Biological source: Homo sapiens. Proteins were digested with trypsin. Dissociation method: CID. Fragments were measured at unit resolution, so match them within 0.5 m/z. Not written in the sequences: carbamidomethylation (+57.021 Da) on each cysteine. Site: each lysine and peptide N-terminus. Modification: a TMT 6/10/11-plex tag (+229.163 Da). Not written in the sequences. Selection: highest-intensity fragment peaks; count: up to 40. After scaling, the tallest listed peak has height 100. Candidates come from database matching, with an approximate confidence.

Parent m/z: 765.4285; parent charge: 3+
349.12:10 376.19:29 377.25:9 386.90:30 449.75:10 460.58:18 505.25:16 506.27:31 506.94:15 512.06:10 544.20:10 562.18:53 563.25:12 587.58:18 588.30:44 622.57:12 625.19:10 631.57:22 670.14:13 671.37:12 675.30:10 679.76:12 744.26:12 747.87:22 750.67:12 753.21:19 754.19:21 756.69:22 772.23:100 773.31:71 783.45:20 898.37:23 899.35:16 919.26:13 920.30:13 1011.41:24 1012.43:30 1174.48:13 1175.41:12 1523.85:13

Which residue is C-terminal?
That is lysine (K).

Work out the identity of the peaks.
m/z 376.19: y1
m/z 377.25: y1 iso1
m/z 386.90: y5^2
m/z 449.75: b6^2
m/z 505.25: y2
m/z 506.27: b7^2
m/z 544.20: y3-H2O
m/z 562.18: y3
m/z 563.25: y3 iso1
m/z 588.30: b8^2
m/z 631.57: b9^2
m/z 670.14: b4
m/z 675.30: y4
m/z 754.19: y5-H2O
m/z 756.69: y11^2
m/z 772.23: y5
m/z 783.45: b5
m/z 898.37: b6
m/z 899.35: b6 iso1
m/z 919.26: y6
m/z 1011.41: b7
m/z 1174.48: b8
m/z 1175.41: b8 iso1

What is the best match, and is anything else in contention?
TPEIIDLYSNFPIGEK
Estimated confidence: confident

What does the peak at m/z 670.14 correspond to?
That peak, m/z 670.14, is b4: the first 4 residues (TPEI), charge 1+.